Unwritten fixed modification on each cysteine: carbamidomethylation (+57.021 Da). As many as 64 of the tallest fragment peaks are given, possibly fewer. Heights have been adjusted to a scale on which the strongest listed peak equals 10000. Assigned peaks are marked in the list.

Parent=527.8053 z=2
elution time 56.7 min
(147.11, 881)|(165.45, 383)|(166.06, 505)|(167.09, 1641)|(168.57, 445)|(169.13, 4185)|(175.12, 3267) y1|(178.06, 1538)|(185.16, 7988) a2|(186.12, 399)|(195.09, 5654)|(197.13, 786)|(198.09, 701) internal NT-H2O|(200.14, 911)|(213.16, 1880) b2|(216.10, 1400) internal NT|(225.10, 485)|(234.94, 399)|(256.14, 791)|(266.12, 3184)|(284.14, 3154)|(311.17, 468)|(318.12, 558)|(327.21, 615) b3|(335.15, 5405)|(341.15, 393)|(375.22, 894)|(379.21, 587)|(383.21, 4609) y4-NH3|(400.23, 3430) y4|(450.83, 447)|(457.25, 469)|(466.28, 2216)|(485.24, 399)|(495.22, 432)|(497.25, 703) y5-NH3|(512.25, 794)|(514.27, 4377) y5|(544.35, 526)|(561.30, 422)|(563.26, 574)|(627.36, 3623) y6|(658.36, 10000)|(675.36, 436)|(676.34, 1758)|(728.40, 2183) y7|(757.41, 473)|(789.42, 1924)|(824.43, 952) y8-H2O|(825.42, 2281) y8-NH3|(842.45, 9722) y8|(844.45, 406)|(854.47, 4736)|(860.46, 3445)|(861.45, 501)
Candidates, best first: {"LVNTINPGAR": "99%"}
Chemical formula: C45H79N15O14 | Error: +2.8 ppm | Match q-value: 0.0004 | Protein match: Regulator of nonsense transcripts 1 (UPF1, Q92900) | Neutral mass: 1053.596 Da | Residues the ladder does not order: L1-V2, P7-A9

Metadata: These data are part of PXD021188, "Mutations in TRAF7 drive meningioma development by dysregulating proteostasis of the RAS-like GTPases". Taxonomy: Homo sapiens. The sample: material: primary meningeal cells; extract: tryptic digest, total proteome. Protein cleavage by trypsin. The data come from Q Exactive HF.